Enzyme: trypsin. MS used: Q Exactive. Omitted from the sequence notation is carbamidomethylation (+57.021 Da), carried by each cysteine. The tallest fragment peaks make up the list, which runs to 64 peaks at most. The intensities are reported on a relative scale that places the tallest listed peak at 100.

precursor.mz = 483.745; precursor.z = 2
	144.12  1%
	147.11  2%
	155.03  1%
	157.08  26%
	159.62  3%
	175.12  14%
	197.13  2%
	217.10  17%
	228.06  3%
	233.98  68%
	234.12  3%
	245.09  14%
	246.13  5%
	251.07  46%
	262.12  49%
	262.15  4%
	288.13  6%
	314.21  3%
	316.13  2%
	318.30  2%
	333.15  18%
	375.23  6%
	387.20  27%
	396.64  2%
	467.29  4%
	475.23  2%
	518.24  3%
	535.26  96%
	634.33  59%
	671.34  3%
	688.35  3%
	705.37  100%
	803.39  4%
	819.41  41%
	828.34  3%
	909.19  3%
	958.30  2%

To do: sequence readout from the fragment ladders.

The 2+ precursor ion, m/z 483.745, has neutral mass 965.475 Da.

y ladder as read from the C-terminus, with water plus a proton (19.018) as the base:
y1 175.12: +156.10 = R
y2 262.15: +87.03 = S
y3 375.23: +113.08 = L/I
y4 535.26: +160.03 = C(+57.02)
y5 634.33: +99.07 = V
y6 705.37: +71.04 = A
y7 819.41: +114.04 = N
Gap from the last y ion to MH+: 147.07 = F

Stepping through the b ions from the N-terminus, beginning from a proton (1.007):
b2 262.12: +261.11 = a gap that could be F + N
b3 333.15: +71.03 = A

Peptide matched to the spectrum: FNAVCLSR, computed mass 965.475 Da. The masses do not tell L from I, so that choice is not read from the ladders.

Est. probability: 99%
Ions assigned:
y_1	175.12
a_2	234.12
b_2-NH3	245.09
b_2	262.12
y_2	262.15
b_3-NH3	316.13
b_3	333.15
y_3	375.23
precursor-NH3 2+	475.23
y_4-NH3	518.24
y_4	535.26
y_5	634.33
y_6-NH3	688.35
y_6	705.37
y_7	819.41